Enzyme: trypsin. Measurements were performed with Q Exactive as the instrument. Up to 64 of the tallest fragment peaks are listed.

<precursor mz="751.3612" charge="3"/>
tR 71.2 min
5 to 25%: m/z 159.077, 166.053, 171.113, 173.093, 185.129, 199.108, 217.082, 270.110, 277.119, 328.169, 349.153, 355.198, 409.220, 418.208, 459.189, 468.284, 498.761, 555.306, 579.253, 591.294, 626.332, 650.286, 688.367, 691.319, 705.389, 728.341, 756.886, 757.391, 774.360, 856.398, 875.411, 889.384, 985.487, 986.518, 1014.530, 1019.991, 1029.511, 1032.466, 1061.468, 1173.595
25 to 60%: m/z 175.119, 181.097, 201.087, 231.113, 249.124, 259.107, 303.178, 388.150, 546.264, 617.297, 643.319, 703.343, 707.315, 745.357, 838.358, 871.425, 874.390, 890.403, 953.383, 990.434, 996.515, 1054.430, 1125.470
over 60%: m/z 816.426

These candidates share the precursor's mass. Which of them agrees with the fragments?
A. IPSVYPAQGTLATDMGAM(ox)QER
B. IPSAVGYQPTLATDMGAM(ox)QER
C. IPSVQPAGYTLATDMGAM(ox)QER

B fits best.

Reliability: 98%
Marked peaks: b8 (816.426) | prec-H2O^3 (745.357) | y6 (707.315) | y1 (175.119) | y7 (838.358) | y9 (1054.430) | y6-CH4SO (643.319) | b10-H2O (996.515) | y8 (953.383) | y9-CH4SO (990.434) | y10 (1125.470) | internal PSAV (355.198) | y8-CH4SO (889.384) | y7-CH4SO (774.360) | b10 (1014.530) | b5 (468.284) | y10-CH4SO (1061.468) | b7 (688.367) | internal GYQ (349.153) | y4 (579.253) | y5 (650.286)